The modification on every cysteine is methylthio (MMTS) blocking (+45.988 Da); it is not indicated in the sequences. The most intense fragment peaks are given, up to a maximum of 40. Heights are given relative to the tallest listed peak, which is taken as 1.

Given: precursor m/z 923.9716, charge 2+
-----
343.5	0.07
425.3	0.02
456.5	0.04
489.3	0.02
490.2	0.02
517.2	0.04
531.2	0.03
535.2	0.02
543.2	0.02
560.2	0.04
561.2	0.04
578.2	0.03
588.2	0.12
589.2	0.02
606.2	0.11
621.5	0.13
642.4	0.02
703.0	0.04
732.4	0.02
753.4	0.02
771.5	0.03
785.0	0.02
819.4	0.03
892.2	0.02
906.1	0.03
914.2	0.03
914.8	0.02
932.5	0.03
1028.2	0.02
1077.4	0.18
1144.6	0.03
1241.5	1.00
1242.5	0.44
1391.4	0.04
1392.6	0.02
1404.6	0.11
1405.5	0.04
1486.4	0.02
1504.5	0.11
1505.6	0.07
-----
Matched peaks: y6 = 732.4, y7 = 819.4, y8 = 932.5, y10 = 1144.6, y11 = 1241.5, y11^2 = 621.5, y12 = 1404.6, b7 = 606.2, b11 = 1028.2, b14 = 1391.4, b15 = 1504.5, b6-H2O = 425.3, b7-H2O = 588.2, a7 = 578.2, y11 M+1 = 1242.5, b14 M+1 = 1392.6, y12 M+1 = 1405.5, b15 M+1 = 1505.6
Top hit: AAN[+0.9840]GGAYPPDLSYIIPAR
Est. probability: 80%
Alternative assignments: nothing close
Measured neutral mass: 1845.929 Da

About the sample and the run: organism=Bemisia tabaci. Recorded for this sample: material: whole adult insects; medium: cotton seedlings. The digesting enzyme was trypsin. The instrument in this experiment was LTQ Orbitrap Velos. Fragment m/z values are accurate only to about 0.5.